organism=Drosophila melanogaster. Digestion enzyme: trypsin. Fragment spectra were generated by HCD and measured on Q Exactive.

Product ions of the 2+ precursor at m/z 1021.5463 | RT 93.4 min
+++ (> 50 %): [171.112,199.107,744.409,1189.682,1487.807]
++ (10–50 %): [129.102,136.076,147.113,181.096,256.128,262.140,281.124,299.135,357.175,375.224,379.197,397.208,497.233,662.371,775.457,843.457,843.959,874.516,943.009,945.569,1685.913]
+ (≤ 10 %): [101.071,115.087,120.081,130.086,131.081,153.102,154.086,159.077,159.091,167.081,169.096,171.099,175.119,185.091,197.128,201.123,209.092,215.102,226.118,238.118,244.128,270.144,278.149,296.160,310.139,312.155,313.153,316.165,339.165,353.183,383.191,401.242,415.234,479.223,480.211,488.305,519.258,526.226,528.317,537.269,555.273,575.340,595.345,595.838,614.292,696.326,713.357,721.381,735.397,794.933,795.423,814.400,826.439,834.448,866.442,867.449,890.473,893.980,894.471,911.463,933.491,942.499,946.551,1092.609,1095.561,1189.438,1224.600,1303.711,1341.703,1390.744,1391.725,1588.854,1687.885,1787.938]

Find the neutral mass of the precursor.
2041.078 Da [(m/z − 1.00728) × 2].

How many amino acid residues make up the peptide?
20 residues.

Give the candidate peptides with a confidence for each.
SAPTPTPSNPFAVLSSLIDK
Conf.: 99%

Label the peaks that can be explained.
internal-PT (199.107); y11 (1189.682); internal-AV (171.112); y14 (1487.807); y14^2 (744.409); y16^2 iso1 (843.959); y16^2 (843.457); y7 (775.457); y2 (262.140); y16 (1685.913); internal-PSN (299.135); y6 (662.371); internal-PTPT (397.208); internal-PT-H2O (181.096); y3 (375.224); internal-PSN-H2O (281.124); b4 (357.175); y8 (874.516); y1 (147.113); b3 (256.128); y1-H2O (129.102); internal-PTPSN (497.233); y9 (945.569); b4-H2O (339.165); y18^2 (942.499); a2 (131.081); y12 (1303.711); y16-H2O^2 (834.448); y5 (575.340); Imm-F (120.081); internal-PS (185.091); y4 (488.305); y1-NH3 (130.086); internal-PSNPFA (614.292); internal-PFAVL (528.317); y18-H2O^2 (933.491); y13 (1390.744); internal-LS (201.123); internal-PTP-H2O (278.149); y10 (1092.609); internal-PFA (316.165); y15 (1588.854); b3-H2O (238.118); internal-PS-H2O (167.081); internal-APT (270.144); y15^2 (794.933); y17^2 (893.980); y2-H2O (244.128); y11^2 (595.345); b6-H2O (537.269); internal-LSSL (401.242); internal-PTP (296.160); internal-PFAV (415.234); y14-H2O^2 (735.397); b2 (159.077); internal-AP (169.096); b6 (555.273); internal-PTPS (383.191)

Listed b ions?
b2, b3, b4 and b6.

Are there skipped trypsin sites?
No, none.

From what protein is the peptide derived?
Eukaryotic translation initiation factor 4G1, isoform B (eIF4G1, A8DZ29), residues 1409 to 1428.

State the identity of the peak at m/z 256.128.
At m/z 256.128: b3, corresponding to the first 3 residues (SAP), charge 1+.